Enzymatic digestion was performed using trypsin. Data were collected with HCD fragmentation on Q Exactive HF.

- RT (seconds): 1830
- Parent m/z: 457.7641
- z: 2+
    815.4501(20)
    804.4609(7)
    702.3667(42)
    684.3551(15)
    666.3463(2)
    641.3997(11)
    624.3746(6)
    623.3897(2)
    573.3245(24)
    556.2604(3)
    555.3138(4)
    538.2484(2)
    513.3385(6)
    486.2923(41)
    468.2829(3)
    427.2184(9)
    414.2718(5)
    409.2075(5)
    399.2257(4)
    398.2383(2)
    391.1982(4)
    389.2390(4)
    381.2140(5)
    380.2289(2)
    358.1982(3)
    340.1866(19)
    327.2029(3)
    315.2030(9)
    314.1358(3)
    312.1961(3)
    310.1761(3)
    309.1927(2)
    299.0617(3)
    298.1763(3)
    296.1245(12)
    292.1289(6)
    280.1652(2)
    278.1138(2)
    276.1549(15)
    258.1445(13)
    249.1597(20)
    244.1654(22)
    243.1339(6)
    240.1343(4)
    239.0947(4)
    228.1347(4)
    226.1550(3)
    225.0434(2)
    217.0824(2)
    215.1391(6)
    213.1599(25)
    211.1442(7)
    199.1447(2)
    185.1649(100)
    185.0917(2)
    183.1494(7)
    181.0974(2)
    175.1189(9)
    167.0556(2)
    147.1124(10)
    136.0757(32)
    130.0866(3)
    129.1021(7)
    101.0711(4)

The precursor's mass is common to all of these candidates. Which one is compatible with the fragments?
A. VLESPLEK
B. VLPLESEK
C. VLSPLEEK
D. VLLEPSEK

A - VLESPLEK. Per candidate, the matched b and y ions number 8 for A, 5 for B, 5 for C and 5 for D.

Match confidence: firm
Fragment matches:
129.1021: y_1-H2O
130.0866: y_1-NH3
147.1124: y_1
183.1494: internal-PL-CO
185.0917: internal-SP
185.1649: a_2
211.1442: internal-PL
213.1599: b_2
215.1391: internal-LE-CO
217.0824: internal-ES
243.1339: internal-LE
258.1445: y_2-H2O
276.1549: y_2
280.1652: internal-SPL-H2O
296.1245: internal-ESP-H2O
298.1763: internal-SPL
314.1358: internal-ESP
340.1866: internal-PLE
389.2390: y_3
399.2257: y_7-H2O²⁺
427.2184: internal-LESP
468.2829: y_4-H2O
486.2923: y_4
555.3138: y_5-H2O
573.3245: y_5
684.3551: y_6-H2O
702.3667: y_6
815.4501: y_7